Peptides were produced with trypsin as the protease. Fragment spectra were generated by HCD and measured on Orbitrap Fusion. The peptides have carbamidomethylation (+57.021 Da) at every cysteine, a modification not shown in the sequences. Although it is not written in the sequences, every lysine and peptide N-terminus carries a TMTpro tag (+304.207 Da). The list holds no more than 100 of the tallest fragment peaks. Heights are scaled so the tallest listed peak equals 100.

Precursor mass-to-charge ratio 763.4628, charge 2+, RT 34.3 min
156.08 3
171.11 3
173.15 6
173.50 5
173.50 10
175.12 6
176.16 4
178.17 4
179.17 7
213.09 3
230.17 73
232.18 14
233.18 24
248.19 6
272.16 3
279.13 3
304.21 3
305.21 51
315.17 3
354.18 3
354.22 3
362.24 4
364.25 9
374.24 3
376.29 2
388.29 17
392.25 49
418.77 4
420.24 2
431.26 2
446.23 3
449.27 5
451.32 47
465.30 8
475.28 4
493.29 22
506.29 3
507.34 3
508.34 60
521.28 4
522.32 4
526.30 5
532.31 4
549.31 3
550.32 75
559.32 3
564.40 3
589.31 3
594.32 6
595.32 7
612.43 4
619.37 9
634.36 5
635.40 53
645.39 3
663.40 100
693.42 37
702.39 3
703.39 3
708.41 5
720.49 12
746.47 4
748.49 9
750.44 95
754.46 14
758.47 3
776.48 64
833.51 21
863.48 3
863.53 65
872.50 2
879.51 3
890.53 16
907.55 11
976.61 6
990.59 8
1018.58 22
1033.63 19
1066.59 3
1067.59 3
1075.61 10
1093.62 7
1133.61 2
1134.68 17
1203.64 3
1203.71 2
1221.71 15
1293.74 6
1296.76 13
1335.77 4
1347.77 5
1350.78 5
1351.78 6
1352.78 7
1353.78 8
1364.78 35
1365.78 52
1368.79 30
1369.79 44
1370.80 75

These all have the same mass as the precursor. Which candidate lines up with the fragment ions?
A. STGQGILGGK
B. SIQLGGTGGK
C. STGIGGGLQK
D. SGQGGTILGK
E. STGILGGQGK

STGILGGQGK, listed as E.

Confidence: almost certain
What each peak is: 171.11 -> int(GI) | 272.16 -> int(TGI) | 305.21 -> cleaved tag | 364.25 -> a1 | 392.25 -> b1 | 451.32 -> y1 | 465.30 -> a2 | 475.28 -> b2-H2O | 493.29 -> b2 | 508.34 -> y2 | 522.32 -> a3 | 532.31 -> b3-H2O | 550.32 -> b3 | 619.37 -> y3-NH3 | 635.40 -> a4 | 645.39 -> b4-H2O | 663.40 -> b4 | 693.42 -> y4 | 748.49 -> a5 | 750.44 -> y5 | 754.46 -> precursor-H2O^2+ | 758.47 -> b5-H2O | 776.48 -> b5 | 833.51 -> b6 | 863.53 -> y6 | 890.53 -> b7 | 976.61 -> y7 | 990.59 -> a8 | 1018.58 -> b8 | 1033.63 -> y8 | 1075.61 -> b9 | 1134.68 -> y9